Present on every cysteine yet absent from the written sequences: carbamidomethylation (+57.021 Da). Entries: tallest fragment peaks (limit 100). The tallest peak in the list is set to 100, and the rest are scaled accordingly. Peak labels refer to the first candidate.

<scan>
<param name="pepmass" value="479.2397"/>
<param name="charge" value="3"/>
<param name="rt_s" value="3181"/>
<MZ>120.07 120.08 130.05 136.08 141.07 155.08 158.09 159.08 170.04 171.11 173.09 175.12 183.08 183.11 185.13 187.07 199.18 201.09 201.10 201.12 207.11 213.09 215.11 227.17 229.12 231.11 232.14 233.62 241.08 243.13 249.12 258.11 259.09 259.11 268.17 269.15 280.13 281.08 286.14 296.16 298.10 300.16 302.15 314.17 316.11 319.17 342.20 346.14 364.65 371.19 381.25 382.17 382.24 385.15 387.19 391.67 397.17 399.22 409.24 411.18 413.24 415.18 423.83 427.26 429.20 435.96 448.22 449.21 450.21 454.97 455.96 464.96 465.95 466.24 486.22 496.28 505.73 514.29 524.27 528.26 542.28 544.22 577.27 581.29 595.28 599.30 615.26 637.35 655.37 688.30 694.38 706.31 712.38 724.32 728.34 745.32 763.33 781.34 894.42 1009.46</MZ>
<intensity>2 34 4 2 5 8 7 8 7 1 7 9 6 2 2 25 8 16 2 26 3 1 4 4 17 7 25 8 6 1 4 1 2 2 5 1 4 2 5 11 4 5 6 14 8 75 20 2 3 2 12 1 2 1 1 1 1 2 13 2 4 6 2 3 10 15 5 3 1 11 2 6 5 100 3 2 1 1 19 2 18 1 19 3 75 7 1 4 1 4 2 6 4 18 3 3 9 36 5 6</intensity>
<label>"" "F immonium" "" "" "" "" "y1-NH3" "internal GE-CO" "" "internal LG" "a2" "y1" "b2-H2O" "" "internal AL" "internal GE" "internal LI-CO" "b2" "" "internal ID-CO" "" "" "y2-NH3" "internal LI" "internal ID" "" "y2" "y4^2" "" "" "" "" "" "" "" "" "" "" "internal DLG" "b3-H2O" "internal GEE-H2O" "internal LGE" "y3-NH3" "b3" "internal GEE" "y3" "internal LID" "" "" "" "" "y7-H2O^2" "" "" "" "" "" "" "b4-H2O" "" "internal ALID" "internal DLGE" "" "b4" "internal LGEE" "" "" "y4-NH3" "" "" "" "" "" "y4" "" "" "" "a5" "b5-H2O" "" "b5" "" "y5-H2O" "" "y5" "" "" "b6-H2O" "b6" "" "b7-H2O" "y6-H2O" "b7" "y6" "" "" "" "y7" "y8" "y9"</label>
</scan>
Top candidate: EALIDLGEEFSGR, probability 0.99
Modified residues: none
Molecular formula: C62H98N16O23
Intensity explained: 79%
Backbone bonds with an ion: 11 of 12
Stretches of unproven order: E1-A2

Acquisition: The specimen is from Homo sapiens. The sample was digested using trypsin. The fragments were produced by HCD.